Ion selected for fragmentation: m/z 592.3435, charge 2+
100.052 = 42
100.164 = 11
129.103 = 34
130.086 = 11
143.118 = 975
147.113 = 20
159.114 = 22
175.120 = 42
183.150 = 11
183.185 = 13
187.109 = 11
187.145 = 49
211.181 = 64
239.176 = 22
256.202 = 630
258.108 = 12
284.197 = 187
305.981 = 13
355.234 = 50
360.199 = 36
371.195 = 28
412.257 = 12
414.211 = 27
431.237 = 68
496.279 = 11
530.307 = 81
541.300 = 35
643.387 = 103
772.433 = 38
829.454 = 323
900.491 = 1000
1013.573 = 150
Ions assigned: 900.491 -> y10 | 143.118 -> a1 | 256.202 -> a2 | 829.454 -> y9 | 284.197 -> b2 | 1013.573 -> y11 | 643.387 -> y7 | 530.307 -> y6 | 431.237 -> y5 | 355.234 -> b3 | 175.120 -> y1 | 772.433 -> y8 | 360.199 -> y4 | 541.300 -> b5 | 371.195 -> internal-IAGE | 414.211 -> y5-NH3 | 258.108 -> internal-AGE | 412.257 -> b4
Leading candidate: [Carbamidomethyl]-IIAGELVAGGAR - 85%
PTMs: carbamidomethylation on the N-terminus
Theoretical neutral mass: 1182.6721 Da
Precursor error: +0.3 ppm
Explained intensity: 92%
Bond coverage: 9 of 11
From protein: Ferredoxin/flavodoxin oxidoreductase,alpha subunit (CD630_01160, Q18CK8)
Protein positions: 348-359
Precursor neutral mass: 1182.672 Da
Stretches of unproven order: G9-A11

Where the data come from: The specimen is from Clostridioides difficile 630. Sample details: strain: 630; material: spores; extract: total spore proteins, urea 8 M. The proteins were cleaved with trypsin. MS/MS on Q Exactive HF, fragmentation by HCD.